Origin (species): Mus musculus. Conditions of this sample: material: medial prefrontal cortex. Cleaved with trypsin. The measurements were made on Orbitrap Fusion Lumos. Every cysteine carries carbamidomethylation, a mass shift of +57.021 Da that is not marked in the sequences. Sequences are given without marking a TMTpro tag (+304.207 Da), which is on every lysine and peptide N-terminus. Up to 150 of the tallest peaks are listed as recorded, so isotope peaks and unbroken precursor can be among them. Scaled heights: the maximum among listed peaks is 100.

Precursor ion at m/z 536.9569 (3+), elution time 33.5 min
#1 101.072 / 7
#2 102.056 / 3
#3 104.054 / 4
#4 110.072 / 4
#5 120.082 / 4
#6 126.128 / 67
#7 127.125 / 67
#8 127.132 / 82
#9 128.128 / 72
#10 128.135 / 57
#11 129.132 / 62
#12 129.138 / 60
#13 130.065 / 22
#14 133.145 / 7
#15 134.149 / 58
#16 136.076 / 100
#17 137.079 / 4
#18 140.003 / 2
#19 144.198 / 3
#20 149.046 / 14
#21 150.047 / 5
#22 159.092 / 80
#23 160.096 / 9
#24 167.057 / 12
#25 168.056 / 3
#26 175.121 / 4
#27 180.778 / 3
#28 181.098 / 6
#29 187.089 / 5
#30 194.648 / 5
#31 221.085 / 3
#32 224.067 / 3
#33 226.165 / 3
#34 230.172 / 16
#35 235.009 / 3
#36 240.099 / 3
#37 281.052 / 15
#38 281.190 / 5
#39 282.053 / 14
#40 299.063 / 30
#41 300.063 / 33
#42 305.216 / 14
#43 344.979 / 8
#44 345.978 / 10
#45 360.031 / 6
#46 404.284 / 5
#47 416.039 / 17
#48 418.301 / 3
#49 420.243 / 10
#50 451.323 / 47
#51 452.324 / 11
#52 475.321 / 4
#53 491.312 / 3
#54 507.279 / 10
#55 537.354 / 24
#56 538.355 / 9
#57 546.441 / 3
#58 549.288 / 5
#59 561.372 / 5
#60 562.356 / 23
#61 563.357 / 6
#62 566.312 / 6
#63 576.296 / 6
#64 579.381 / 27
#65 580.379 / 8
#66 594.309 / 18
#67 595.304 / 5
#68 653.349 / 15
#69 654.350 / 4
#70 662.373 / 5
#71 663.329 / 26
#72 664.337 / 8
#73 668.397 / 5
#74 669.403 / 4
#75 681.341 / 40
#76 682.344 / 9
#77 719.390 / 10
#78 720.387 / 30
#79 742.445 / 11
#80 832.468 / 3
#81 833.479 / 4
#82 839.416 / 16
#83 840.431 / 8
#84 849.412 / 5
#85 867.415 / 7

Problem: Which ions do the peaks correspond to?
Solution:
- imm. Y, 136.076
- tag reporter, 127.132
- imm. W, 159.092
- tag reporter, 128.128
- tag reporter, 127.125
- tag reporter, 126.128
- tag reporter, 129.132
- tag reporter, 129.138
- tag reporter, 134.149
- tag reporter, 128.135
- y1, 451.323
- b4, 681.341
- y2, 579.381
- b4-H2O, 663.329
- y2-NH3, 562.356
- b3, 594.309
- a4, 653.349
- cleaved tag, 305.216
- y1 isotope, 452.324
- y3, 742.445
- b1, 420.243
- b2, 507.279
- b4 isotope, 682.344
- imm. W isotope, 160.096
- b4-H2O isotope, 664.337
- imm. Q, 101.072
- tag reporter, 133.145
- b5, 867.415
- y2-NH3 isotope, 563.357
- a3, 566.312
- b3-H2O, 576.296
- y2-H2O, 561.372
- b5-H2O, 849.412
- a4 isotope, 654.350
- imm. Y isotope, 137.079
- y1^2, 226.165

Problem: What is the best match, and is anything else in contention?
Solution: DSSSWYQK (confident)

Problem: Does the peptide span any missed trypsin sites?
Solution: Zero.

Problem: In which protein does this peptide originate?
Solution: Inositol polyphosphate 5-phosphatase OCRL (Ocrl, Q6NVF0), residues 128 to 135.